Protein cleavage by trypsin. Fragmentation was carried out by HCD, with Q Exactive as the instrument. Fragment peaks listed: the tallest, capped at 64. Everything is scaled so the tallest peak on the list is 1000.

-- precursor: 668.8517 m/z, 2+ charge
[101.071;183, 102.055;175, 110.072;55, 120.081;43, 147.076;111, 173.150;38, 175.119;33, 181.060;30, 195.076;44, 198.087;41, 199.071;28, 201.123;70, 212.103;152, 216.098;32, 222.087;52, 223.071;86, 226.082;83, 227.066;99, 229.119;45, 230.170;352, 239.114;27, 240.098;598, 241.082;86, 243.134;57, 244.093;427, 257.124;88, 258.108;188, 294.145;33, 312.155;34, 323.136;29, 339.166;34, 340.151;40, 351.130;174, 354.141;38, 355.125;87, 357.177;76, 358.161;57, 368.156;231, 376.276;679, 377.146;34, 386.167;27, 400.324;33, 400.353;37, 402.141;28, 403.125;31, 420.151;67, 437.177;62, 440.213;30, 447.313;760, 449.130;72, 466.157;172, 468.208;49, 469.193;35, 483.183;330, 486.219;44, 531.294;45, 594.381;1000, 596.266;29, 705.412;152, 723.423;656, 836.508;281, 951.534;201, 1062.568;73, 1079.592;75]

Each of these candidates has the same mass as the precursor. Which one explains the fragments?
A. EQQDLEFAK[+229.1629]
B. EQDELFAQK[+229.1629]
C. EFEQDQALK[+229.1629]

Answer: A
Matched b and y ions stand at 9 for A, 3 for B and 1 for C.

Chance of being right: 99%
Fragment annotation:
m/z 376.276: y1
m/z 447.313: y2
m/z 594.381: y3
m/z 723.423: y4
m/z 836.508: y5
m/z 951.534: y6
m/z 1079.592: y7
m/z 258.108: b2
m/z 386.167: b3
m/z 705.412: y4-H2O
m/z 1062.568: y7-NH3
m/z 531.294: y7-H2O 2+
m/z 240.098: b2-H2O
m/z 241.082: b2-NH3
m/z 368.156: b3-H2O
m/z 483.183: b4-H2O
m/z 596.266: b5-H2O
m/z 102.055: a1
m/z 201.123: internal DL-CO
m/z 216.098: internal QD-CO
m/z 229.119: internal DL
m/z 243.134: internal LE
m/z 244.093: internal QD
m/z 257.124: internal QQ
m/z 340.151: internal DLE-H2O
m/z 357.177: internal QDL
m/z 358.161: internal DLE
m/z 486.219: internal QDLE
m/z 101.071: Q immonium
m/z 120.081: F immonium
m/z 230.170: cleaved tag